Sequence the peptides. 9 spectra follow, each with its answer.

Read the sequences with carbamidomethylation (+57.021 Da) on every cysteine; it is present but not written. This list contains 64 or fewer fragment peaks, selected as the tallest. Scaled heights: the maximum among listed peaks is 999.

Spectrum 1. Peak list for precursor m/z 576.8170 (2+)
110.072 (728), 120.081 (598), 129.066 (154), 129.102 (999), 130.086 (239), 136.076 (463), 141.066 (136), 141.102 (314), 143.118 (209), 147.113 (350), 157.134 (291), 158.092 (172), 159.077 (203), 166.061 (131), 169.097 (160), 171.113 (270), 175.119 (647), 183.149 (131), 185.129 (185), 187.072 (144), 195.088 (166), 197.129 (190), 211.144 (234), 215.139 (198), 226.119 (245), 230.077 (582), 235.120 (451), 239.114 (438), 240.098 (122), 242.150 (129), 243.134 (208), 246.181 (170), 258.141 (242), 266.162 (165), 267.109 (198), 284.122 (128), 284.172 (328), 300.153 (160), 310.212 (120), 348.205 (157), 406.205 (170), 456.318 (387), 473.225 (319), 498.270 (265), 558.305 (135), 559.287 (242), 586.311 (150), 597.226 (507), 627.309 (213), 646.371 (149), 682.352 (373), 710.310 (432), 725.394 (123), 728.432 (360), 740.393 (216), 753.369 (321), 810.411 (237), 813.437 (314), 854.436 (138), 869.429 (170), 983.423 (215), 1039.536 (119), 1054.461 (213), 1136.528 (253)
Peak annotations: 110.072 Imm-H, 129.102 y1-H2O, 130.086 y1-NH3, 143.118 a2, 147.113 y1, 171.113 b2, 266.162 y2-H2O, 284.172 y2, 627.309 y5, 740.393 y6, 869.429 y7, 1039.536 y9
Proposed peptides:
1. LGLEIVEDHK, confident
Chemical formula: C51H85N13O17
Calculated monoisotopic mass: 1151.6186 Da

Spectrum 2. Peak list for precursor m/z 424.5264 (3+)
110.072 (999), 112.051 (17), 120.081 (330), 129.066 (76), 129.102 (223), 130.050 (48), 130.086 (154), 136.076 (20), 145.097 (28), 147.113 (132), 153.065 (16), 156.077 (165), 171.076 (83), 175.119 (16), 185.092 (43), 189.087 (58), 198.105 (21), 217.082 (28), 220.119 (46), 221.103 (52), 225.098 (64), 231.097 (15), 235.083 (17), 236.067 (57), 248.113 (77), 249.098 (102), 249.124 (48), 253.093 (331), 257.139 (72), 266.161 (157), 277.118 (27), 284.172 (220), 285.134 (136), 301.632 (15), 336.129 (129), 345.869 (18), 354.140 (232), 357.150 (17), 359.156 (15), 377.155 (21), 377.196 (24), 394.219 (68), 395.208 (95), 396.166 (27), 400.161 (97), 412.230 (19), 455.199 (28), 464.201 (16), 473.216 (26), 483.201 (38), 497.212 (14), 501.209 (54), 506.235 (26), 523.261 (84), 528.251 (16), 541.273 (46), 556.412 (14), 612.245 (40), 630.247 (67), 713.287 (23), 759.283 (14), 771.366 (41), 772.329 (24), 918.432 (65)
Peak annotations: 110.072 Imm-H, 120.081 Imm-F, 129.102 y1-H2O, 130.086 y1-NH3, 147.113 y1, 189.087 a2, 198.105 y3-NH3^2, 217.082 b2, 225.098 DH-CO internal, 231.097 ET internal, 249.124 FE-CO internal, 253.093 DH internal, 257.139 HF-CO internal, 266.161 y2-H2O, 277.118 FE internal, 284.172 y2, 285.134 HF internal, 336.129 b3-H2O, 354.140 b3, 357.150 b6-H2O^2, 359.156 TEQ internal, 394.219 y3-H2O, 395.208 y3-NH3, 400.161 DHF internal, 412.230 y3, 473.216 a4, 483.201 b4-H2O, 501.209 b4, 523.261 y4-H2O, 528.251 y8^2, 541.273 y4, 612.245 b5-H2O, 630.247 b5, 713.287 b6-H2O, 771.366 y6, 918.432 y7
Proposed peptides:
1. TDHFETEQHK, confident
Chemical formula: C54H78N16O20
Calculated monoisotopic mass: 1270.5578 Da

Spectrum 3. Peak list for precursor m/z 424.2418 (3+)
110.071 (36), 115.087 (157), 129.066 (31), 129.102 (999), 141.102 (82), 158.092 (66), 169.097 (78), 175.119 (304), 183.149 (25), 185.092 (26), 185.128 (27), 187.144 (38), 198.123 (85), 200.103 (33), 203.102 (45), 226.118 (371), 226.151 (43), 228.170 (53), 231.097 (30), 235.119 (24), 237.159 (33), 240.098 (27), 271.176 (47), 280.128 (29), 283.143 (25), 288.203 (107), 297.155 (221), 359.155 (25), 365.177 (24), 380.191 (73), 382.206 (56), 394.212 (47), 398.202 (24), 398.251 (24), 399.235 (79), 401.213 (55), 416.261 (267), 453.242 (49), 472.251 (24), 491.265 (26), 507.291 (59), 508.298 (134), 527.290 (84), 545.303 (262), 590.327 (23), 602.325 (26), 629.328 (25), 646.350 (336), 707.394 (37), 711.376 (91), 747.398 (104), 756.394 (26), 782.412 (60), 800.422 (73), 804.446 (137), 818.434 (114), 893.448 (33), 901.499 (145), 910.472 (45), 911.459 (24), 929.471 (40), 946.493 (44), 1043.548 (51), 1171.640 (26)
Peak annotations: 158.092 y1-NH3, 175.119 y1, 228.170 b2, 271.176 y2-NH3, 288.203 y2, 297.155 PQA internal, 359.155 TEQ internal, 398.202 PQAT internal, 398.251 y3-H2O, 399.235 y3-NH3, 416.261 y3, 507.291 b5-NH3, 527.290 y4-H2O, 545.303 y4, 629.328 y5-NH3, 646.350 y5, 747.398 y6, 800.422 y7-H2O, 818.434 y7, 929.471 y8-NH3, 946.493 y8, 1043.548 y9, 1171.640 y10
Proposed peptides:
1. VKPQATTEQLR, confident
Chemical formula: C54H95N17O18
Calculated monoisotopic mass: 1269.7041 Da

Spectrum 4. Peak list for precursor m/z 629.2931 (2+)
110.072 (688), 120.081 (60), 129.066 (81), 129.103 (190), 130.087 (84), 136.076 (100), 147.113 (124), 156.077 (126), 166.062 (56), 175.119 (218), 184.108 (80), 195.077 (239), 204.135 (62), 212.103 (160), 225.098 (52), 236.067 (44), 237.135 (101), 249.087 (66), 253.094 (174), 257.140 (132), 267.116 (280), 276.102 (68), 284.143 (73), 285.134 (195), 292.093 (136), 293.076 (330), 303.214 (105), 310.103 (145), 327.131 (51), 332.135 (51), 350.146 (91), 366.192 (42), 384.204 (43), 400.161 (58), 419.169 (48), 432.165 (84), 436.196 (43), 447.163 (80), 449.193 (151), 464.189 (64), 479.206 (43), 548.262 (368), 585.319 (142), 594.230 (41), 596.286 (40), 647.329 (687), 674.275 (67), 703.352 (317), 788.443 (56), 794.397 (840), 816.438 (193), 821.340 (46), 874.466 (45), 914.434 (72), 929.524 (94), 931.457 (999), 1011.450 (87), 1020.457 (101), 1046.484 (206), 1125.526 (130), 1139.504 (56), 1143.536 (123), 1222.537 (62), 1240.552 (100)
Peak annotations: 110.072 Imm-H, 120.081 Imm-F, 175.119 y1, 184.108 a2, 195.077 b2-NH3, 212.103 b2, 225.098 DH-CO internal, 253.094 DH internal, 257.140 HF-CO internal, 285.134 HF internal, 310.103 b3-NH3, 327.131 b3, 350.146 PDH internal, 384.204 HFV internal, 400.161 DHF internal, 432.165 y3-NH3, 436.196 a4, 447.163 b4-NH3, 449.193 y3, 464.189 b4, 548.262 y4, 594.230 b5-NH3, 596.286 PDHFV internal, 647.329 y5, 794.397 y6, 914.434 y7-NH3, 931.457 y7, 1046.484 y8, 1125.526 y9-H2O, 1143.536 y9
Proposed peptides:
1. NPDHFVVCNR, confident
Chemical formula: C53H80N18O16S
Calculated monoisotopic mass: 1256.5720 Da

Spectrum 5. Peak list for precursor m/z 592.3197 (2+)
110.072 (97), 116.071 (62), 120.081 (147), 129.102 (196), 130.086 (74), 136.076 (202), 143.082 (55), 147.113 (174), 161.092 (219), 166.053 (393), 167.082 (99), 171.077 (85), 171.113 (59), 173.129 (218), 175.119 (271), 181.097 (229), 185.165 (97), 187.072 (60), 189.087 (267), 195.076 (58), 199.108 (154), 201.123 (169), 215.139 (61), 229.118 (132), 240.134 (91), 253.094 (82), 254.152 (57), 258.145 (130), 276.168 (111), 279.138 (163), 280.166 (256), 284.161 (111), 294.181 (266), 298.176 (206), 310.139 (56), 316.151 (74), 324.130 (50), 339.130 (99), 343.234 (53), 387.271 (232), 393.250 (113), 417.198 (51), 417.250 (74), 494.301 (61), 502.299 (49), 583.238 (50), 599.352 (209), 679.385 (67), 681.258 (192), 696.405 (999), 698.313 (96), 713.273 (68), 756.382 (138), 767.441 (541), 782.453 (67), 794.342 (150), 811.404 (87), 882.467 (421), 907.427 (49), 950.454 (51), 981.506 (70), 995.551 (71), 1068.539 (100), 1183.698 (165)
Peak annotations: 161.092 a2, 171.077 b2-H2O, 175.119 y1, 189.087 b2, 284.161 b3-H2O, 310.139 PPD internal, 316.151 SID internal, 387.271 y3, 417.198 b4, 502.299 y4, 599.352 y5, 696.405 y6, 767.441 y7, 882.467 y8, 995.551 y9
Proposed peptides:
1. TSIDAPPDIVR, confident
Chemical formula: C51H86N14O18
Calculated monoisotopic mass: 1182.6245 Da

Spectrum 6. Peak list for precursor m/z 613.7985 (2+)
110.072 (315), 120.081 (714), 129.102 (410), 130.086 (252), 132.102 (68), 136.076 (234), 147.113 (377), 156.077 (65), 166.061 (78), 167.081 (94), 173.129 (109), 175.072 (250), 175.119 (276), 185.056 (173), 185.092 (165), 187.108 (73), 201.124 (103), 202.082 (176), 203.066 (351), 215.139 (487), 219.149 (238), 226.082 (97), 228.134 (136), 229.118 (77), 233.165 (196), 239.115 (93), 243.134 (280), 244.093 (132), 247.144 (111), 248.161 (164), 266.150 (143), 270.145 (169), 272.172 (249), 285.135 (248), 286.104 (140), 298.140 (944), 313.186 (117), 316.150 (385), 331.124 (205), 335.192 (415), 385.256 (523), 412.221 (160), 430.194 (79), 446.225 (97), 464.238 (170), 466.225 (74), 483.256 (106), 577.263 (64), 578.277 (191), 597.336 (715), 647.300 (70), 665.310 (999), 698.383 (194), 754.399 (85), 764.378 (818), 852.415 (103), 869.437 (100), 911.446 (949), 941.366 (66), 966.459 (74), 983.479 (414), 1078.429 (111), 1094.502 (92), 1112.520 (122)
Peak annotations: 120.081 Imm-F, 129.102 y1-H2O, 130.086 y1-NH3, 147.113 y1, 173.129 SI-CO internal, 175.072 a2, 185.056 b2-H2O, 187.108 VS internal, 201.124 SI internal, 202.082 SN internal, 203.066 b2, 219.149 FV-CO internal, 226.082 NE-H2O internal, 244.093 NE internal, 247.144 FV internal, 248.161 y2, 298.140 b3-H2O, 316.150 b3, 331.124 SNE internal, 335.192 y3, 430.194 VSNE internal, 446.225 y4-H2O, 464.238 y4, 578.277 y5, 647.300 y6-H2O, 665.310 y6, 764.378 y7, 911.446 y8
Proposed peptides:
1. DSIFVSNESTK, confident
Chemical formula: C52H83N13O21
Calculated monoisotopic mass: 1225.5826 Da

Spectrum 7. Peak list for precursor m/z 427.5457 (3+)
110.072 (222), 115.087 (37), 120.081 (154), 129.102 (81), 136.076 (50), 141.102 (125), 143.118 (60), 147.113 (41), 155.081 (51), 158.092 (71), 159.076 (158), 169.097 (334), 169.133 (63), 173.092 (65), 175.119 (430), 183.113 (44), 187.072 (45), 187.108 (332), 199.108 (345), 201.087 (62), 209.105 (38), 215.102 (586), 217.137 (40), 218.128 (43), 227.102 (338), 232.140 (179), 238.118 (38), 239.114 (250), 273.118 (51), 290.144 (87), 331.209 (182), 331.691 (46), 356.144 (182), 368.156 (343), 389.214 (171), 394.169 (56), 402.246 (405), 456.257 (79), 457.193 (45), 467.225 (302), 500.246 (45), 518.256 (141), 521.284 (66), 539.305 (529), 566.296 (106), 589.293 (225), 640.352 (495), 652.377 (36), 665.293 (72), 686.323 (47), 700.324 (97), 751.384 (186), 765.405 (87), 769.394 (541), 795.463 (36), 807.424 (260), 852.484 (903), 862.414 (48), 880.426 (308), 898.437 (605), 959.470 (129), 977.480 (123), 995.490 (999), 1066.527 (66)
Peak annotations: 110.072 Imm-H, 141.102 AP-CO internal, 158.092 y1-NH3, 159.076 DA-CO internal, 169.097 AP internal, 175.119 y1, 187.072 DA internal, 187.108 a2, 199.108 PE-CO internal, 209.105 HA internal, 215.102 b2, 227.102 PE internal, 232.140 y2, 239.114 TH internal, 331.209 y3, 356.144 PEE internal, 368.156 ETH internal, 402.246 y4, 457.193 PEET internal, 539.305 y5, 640.352 y6, 665.293 PEETHA internal, 751.384 y7-H2O, 769.394 y7, 880.426 y8-H2O, 898.437 y8, 977.480 y9-H2O, 995.490 y9, 1066.527 y10
Proposed peptides:
1. VDAPEETHAVGR, confident
Chemical formula: C53H85N17O20
Calculated monoisotopic mass: 1279.6157 Da

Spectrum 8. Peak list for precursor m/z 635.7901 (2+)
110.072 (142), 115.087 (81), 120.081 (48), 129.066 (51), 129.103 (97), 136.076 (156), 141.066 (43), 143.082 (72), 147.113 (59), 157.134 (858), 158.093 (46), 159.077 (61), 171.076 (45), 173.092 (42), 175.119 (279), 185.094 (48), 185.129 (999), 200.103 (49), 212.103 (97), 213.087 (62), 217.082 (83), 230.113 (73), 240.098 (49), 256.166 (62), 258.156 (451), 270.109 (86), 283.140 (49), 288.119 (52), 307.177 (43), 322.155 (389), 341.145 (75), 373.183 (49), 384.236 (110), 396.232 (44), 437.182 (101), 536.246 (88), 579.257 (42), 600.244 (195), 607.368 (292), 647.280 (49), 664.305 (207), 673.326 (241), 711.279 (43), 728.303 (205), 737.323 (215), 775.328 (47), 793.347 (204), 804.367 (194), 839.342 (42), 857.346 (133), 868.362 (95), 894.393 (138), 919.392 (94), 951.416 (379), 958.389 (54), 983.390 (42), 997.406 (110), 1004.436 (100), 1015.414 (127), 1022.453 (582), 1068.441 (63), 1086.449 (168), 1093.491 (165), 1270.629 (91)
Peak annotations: 115.087 AA-CO internal, 129.066 AG internal, 136.076 Imm-Y, 141.066 GT-H2O internal, 143.082 AA internal, 157.134 a2, 158.093 y1-NH3, 159.077 GT internal, 175.119 y1, 185.129 b2, 200.103 AAG internal, 212.103 AGT-H2O internal, 230.113 AGT internal, 256.166 b3, 258.156 y2-CH4SO, 270.109 GTE-H2O internal, 288.119 GTE internal, 322.155 y2, 373.183 y3-CH4SO, 437.182 y3, 536.246 y4-CH4SO, 600.244 y4, 664.305 y5-CH4SO, 711.279 y5-NH3, 728.303 y5, 793.347 y6-CH4SO, 839.342 y6-H2O, 857.346 y6, 894.393 y7-CH4SO, 951.416 y8-CH4SO, 958.389 y7, 997.406 y8-H2O, 1015.414 y8, 1022.453 y9-CH4SO, 1068.441 y9-H2O, 1086.449 y9, 1093.491 y10-CH4SO
Proposed peptides:
1. LAAGTEQYDM[Oxidation]R, confident
Chemical formula: C52H83N15O20S
Calculated monoisotopic mass: 1269.5660 Da

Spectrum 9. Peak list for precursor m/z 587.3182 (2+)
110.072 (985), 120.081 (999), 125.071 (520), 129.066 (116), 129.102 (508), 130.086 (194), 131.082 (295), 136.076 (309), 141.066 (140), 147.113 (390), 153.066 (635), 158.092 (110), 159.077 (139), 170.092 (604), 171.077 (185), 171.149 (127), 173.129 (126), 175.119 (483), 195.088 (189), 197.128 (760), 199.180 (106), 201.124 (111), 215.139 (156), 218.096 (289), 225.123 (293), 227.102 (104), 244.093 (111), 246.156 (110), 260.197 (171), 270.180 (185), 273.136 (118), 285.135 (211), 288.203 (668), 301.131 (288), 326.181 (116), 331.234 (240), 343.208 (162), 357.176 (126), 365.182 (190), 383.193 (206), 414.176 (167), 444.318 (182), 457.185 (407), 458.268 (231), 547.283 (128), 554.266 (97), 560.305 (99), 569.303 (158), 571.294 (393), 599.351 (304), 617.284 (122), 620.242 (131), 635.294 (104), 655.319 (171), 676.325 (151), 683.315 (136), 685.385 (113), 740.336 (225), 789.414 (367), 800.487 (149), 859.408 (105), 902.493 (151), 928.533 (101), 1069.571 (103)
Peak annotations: 129.102 y1-H2O, 130.086 y1-NH3, 147.113 y1, 218.096 a2, 260.197 y2, 331.234 y3, 444.318 y4, 800.487 y7
Proposed peptides:
1. NMQNEIIALK, probable
Chemical formula: C50H88N14O16S
Calculated monoisotopic mass: 1172.6223 Da

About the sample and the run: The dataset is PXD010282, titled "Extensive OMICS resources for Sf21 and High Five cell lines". The study covers Spodoptera frugiperda and Trichoplusia ni. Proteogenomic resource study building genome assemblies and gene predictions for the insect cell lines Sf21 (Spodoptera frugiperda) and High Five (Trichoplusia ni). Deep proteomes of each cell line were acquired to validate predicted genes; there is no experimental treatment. The digest was prepared with trypsin. The software merged each recognised isotope cluster into one peak at charge 1.